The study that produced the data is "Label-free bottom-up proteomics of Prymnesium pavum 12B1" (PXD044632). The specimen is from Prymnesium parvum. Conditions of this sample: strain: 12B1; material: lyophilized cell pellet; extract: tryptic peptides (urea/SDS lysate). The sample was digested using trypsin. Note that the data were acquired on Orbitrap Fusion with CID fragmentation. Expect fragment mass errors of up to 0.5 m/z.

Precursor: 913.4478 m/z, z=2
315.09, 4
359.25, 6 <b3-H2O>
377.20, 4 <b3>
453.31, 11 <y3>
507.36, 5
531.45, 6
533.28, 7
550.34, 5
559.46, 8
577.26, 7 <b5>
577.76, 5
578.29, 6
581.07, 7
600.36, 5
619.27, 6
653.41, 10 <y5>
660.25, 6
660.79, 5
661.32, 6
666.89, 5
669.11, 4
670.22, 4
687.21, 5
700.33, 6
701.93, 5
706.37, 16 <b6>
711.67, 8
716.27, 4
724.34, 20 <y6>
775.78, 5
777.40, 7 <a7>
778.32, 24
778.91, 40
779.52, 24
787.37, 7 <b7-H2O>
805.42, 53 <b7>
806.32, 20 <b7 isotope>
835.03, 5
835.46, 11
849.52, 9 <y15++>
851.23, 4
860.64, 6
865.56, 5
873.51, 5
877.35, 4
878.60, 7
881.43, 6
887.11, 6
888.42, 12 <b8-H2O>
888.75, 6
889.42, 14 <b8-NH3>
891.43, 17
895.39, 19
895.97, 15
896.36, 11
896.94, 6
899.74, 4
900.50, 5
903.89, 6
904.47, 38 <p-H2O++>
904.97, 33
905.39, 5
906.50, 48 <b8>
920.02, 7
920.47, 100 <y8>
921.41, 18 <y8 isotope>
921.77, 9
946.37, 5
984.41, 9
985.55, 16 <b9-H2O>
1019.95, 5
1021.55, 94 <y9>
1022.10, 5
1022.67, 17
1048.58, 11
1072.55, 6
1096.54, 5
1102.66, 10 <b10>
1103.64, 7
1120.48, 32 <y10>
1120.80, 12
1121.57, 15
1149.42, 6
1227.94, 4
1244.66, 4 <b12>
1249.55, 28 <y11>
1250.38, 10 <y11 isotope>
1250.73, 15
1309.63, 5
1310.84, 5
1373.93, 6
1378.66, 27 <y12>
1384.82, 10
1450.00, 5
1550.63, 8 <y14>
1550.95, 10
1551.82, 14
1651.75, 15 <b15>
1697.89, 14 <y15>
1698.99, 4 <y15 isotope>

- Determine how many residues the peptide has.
  16 residues in total.

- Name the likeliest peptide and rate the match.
  KFTAEEVTPVAAEYDR 99%

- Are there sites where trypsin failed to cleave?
  Number missed: 1, directly after K1.

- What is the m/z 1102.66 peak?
  The identity of the m/z 1102.66 peak is b10: the first 10 residues (KFTAEEVTPV), charge 1+.